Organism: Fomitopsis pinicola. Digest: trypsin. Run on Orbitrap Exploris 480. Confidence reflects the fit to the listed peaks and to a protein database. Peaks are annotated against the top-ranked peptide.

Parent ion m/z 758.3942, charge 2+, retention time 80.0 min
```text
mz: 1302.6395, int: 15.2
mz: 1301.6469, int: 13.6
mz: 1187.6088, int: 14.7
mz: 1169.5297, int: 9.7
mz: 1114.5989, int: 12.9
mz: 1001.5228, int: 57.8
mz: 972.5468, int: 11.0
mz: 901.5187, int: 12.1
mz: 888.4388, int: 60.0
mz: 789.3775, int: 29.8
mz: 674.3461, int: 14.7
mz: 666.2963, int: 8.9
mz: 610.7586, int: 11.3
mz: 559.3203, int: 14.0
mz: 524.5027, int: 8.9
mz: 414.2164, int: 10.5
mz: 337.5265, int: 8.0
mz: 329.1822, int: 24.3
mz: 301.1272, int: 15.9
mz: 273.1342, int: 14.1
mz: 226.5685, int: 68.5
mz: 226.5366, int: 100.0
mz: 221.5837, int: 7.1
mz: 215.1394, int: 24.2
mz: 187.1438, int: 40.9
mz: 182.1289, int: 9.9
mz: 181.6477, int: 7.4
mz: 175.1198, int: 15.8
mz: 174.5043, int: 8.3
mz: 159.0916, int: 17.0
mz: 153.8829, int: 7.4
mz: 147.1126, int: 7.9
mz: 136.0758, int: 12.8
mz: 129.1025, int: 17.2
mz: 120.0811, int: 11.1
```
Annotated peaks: 175.1198 [y1], 559.3203 [y5], 674.3461 [y6], 789.3775 [y7], 888.4388 [y8], 1001.5228 [y9], 1187.6088 [y10], 1301.6469 [y11], 215.1394 [b2], 329.1822 [b3], 187.1438 [a2], 273.1342 [internal NW-28], 301.1272 [internal NW], 414.2164 [internal INW], 159.0916 [W immonium], 1302.6395 [y11 iso1]
Ranked matches:
1) TINWLVDDAEIAR | confident
Formula: C67H106N18O22; Share of listed intensity explained: 53%; Measured neutral mass: 1514.774 Da